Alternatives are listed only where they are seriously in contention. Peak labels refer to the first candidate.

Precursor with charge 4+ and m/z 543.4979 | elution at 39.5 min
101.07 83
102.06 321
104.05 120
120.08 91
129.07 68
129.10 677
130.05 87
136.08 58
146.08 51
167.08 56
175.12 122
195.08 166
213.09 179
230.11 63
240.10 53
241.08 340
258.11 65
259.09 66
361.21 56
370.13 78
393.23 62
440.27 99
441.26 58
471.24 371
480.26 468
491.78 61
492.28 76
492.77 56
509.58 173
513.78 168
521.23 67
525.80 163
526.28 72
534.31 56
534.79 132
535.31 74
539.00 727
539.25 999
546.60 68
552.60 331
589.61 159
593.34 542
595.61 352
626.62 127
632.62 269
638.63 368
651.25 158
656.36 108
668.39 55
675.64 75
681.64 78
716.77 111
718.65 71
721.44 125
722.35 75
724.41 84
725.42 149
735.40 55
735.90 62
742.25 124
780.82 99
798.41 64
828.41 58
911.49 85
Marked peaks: 393.23 is y3 +FRA; 480.26 is y4 +S; 593.34 is y5 +L; 721.44 is y6 +K; 513.78 is y9++ +SSM; 471.24 is y12+++ +NRD; 509.58 is y13+++ +D; 552.60 is y14+++ +E; 595.61 is y15+++ +E; 638.63 is y16+++ +E; 681.64 is y17+++ +E; 258.11 is b2 +QE; 240.10 is b2-H2O; 241.08 is b2-NH3; 370.13 is b3-NH3; 742.25 is b6-H2O; 651.25 is b11-H2O++; 716.77 is b12-H2O++; 780.82 is b13-H2O++; 101.07 is a1; 230.11 is a2; 539.00 is parent-H2O++++; 539.25 is parent-NH3++++; 259.09 is internal-EE; 102.06 is immonium E; 104.05 is immonium M; 120.08 is immonium F
Match: QEEEEDNRDSSMKLSFRA - 99%
Modifications: none; Theoretical neutral mass: 2169.9597 Da; Error: +1.3 ppm; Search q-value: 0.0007; Protein's organism: Homo sapiens; Residues the ladder does not order: N7-D9, S10-M12, F16-A18

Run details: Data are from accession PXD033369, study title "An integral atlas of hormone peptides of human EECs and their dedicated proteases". The sample was taken from Homo sapiens. The sample: genotype: wild type. Enzyme: none (no digestion step). Measured on Orbitrap Exploris 480.